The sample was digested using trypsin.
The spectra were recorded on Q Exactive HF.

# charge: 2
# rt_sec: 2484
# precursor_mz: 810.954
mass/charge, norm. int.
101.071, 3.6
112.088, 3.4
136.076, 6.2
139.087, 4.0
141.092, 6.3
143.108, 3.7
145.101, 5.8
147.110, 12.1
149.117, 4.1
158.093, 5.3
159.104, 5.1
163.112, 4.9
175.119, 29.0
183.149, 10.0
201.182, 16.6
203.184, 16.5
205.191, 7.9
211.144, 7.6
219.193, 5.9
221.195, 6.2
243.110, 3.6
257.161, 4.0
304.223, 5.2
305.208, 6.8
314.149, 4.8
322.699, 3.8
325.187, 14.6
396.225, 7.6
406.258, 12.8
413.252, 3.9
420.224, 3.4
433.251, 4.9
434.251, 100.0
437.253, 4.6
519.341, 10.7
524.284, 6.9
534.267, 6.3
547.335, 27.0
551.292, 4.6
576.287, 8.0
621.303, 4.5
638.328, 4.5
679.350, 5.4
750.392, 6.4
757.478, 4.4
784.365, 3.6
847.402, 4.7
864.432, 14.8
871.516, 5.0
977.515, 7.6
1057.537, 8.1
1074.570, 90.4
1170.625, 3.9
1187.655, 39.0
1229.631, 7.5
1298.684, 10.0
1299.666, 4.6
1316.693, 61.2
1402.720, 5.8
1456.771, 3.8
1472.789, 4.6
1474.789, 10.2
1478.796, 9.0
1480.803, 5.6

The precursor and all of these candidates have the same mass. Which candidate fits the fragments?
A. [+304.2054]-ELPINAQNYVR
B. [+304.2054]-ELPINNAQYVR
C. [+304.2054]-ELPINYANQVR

(A)
b and y ion matches: 13 for A, 11 for B and 10 for C.

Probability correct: 0.99
Identified fragments: 175.119 = y1, 437.253 = y3, 551.292 = y4, 679.350 = y5, 750.392 = y6, 864.432 = y7, 977.515 = y8, 1074.570 = y9, 1187.655 = y10, 434.251 = b1, 547.335 = b2, 757.478 = b4, 871.516 = b5, 158.093 = y1-NH3, 257.161 = y2-NH3, 420.224 = y3-NH3, 534.267 = y4-NH3, 847.402 = y7-NH3, 1057.537 = y9-NH3, 1170.625 = y10-NH3, 406.258 = a1, 519.341 = a2, 183.149 = int LP-CO, 211.144 = int LP, 243.110 = int QN, 325.187 = int PIN, 396.225 = int PINA, 524.284 = int PINAQ, 638.328 = int PINAQN, 101.071 = immonium Q, 112.088 = immonium R-NH3, 136.076 = immonium Y